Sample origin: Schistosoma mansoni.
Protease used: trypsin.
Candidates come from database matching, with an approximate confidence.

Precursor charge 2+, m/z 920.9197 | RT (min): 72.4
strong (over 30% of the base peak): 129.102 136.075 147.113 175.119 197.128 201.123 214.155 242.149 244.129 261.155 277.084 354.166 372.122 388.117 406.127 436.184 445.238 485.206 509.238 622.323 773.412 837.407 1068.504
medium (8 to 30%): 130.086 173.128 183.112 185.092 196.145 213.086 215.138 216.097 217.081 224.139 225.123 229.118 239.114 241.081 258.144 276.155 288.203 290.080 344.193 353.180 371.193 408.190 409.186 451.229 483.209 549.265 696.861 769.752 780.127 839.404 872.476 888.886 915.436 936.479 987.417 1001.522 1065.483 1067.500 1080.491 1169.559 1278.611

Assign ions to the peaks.
147.113 is y1; 261.155 is y2; 408.190 is y3; 509.238 is y4; 622.323 is y5; 837.407 is y7; 936.479 is y8; 242.149 is b2; 371.193 is b3; 129.102 is y1-H2O; 130.086 is y1-NH3; 244.129 is y2-NH3; 344.193 is y3-CH4SO; 445.238 is y4-CH4SO; 773.412 is y7-CH4SO; 872.476 is y8-CH4SO; 1001.522 is y9-CH4SO; 224.139 is b2-H2O; 225.123 is b2-NH3; 353.180 is b3-H2O; 354.166 is b3-NH3; 483.209 is b4-NH3; 214.155 is a2; 388.117 is int. EEM(ox)-H2O; 406.127 is int. EEM(ox)

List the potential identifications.
QLEEM(ox)EEVSQITM(ox)NK 99%